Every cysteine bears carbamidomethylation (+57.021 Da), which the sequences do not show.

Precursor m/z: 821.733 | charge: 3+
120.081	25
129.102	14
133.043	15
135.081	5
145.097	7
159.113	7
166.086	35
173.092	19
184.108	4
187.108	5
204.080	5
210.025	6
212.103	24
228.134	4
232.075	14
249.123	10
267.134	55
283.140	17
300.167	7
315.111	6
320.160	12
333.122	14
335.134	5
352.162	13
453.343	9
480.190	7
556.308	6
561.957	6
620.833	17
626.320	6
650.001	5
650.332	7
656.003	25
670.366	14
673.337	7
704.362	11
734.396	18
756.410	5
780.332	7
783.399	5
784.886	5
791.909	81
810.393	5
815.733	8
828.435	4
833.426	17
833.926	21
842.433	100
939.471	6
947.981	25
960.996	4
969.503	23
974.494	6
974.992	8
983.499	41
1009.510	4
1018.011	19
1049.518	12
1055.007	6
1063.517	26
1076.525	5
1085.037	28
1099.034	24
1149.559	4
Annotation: 120.081: imm F | 133.043: imm C(cam) | 145.097: int AT-CO | 166.086: y1 | 173.092: int AT | 184.108: int PN-CO | 204.080: int AC-CO | 212.103: int PN | 228.134: int VQ | 232.075: int AC | 249.123: y2-H2O | 267.134: y2 | 283.140: int PNA | 315.111: int CAT-H2O | 320.160: y3-H2O | 333.122: int CAT | 480.190: y4-H2O | 556.308: b10++ | 620.833: b11++ | 670.366: b12++ | 734.396: b13++ | 780.332: y7 | 783.399: b14-NH3++ | 791.909: b14++ | 815.733: prec-H2O+++ | 833.426: b15-H2O++ | 833.926: b15-NH3++ | 842.433: b15++ | 939.471: b17-NH3++ | 947.981: b17++ | 974.494: b18-H2O++ | 974.992: b18-NH3++ | 983.499: b18++ | 1055.007: b19-NH3++ | 1063.517: b19++ | 1099.034: b20++ | 1149.559: b21++
Match: QAMRQRGIAVEVQDTPNACATF
How sure: 99%
Could also be: n/a
PTMs: only the fixed ones; Elemental formula: C102H167N33O34S2; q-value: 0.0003; Measured neutral mass: 2462.177 Da; Order not fixed by the main ion series: Q1-V10, P16-N17

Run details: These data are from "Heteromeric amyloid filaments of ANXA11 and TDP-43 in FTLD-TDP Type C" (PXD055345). In terms of species, the sample is from Homo sapiens. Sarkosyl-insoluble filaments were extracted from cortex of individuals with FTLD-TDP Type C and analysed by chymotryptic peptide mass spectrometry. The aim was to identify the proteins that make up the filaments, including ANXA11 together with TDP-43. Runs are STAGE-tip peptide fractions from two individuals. Experimental condition: material: prefrontal cortex, sarkosyl-insoluble filament extract; clinical group: FTLD-TDP type C; extract: sarkosyl-insoluble, chymotrypsin digest; fraction: 3. Digestion enzyme: chymotrypsin. Spectra were acquired by HCD fragmentation; the instrument was Q Exactive Plus.